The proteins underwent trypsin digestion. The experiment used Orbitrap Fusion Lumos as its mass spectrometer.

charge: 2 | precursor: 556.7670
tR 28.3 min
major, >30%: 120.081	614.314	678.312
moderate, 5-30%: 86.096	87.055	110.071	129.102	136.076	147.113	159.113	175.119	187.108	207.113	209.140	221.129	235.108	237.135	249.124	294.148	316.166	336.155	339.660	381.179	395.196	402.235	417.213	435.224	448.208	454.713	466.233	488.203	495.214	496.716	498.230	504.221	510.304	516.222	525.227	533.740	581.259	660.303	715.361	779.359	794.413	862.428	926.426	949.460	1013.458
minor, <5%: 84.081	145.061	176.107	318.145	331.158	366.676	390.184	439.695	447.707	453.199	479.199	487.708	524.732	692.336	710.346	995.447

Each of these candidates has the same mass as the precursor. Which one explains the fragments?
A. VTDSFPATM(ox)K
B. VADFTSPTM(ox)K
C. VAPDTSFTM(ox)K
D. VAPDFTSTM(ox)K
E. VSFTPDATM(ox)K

Choice E, VSFTPDATM(ox)K. The b and y ions that match come to 6 for A, 4 for B, 4 for C, 4 for D and 13 for E.

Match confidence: 0.99
Peak assignments: immonium K-NH3 = 84.08; immonium F = 120.08; y1-H2O = 129.10; y1 = 147.11; a2 = 159.11; b2 = 187.11; SF-CO internal = 207.11; FT-CO internal = 221.13; SF internal = 235.11; FT internal = 249.12; y2 = 294.15; b3-H2O = 316.17; SFT-H2O internal = 318.15; SFT internal = 336.16; y6++ = 339.66; y7-H2O++ = 381.18; y7++ = 390.18; y3 = 395.20; y4-CH4SO = 402.24; b4-H2O = 417.21; b4 = 435.22; y8-H2O++ = 454.71; y4 = 466.23; y9-H2O++ = 498.23; y5 = 581.26; y6-CH4SO = 614.31; y6-H2O = 660.30; y6 = 678.31; y7-CH4SO = 715.36; y7 = 779.36; y8-CH4SO = 862.43; y8 = 926.43; y9-CH4SO = 949.46; y9-H2O = 995.45; y9 = 1013.46